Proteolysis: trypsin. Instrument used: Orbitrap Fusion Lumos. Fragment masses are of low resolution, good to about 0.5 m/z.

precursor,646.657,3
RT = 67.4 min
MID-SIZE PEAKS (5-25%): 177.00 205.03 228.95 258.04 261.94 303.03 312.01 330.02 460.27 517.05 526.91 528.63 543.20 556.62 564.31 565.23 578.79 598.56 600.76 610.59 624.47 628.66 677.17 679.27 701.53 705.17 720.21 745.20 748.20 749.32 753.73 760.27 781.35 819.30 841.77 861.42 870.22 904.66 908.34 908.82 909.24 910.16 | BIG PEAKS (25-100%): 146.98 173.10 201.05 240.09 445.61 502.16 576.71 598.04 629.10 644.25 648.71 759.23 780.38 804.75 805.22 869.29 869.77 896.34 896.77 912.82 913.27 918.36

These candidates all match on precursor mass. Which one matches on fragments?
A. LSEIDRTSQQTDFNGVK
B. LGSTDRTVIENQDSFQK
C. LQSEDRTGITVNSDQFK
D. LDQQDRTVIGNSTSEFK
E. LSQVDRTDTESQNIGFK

Answer: A (LSEIDRTSQQTDFNGVK). A count of matched b and y ions gives 13 for A, 6 for B, 8 for C, 6 for D and 8 for E.

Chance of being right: 99%
Assignments: 146.98 y_1+, 173.10 a_2+, 201.05 b_2+, 303.03 y_3+, 330.02 b_3+, 564.31 y_5+, 679.27 y_6+, 780.38 y_7+, 781.35 y_7+ isotope, 804.75 y_14++, 869.29 y_15++, 896.34 b_16++, 908.34 y_8+, 912.82 y_16++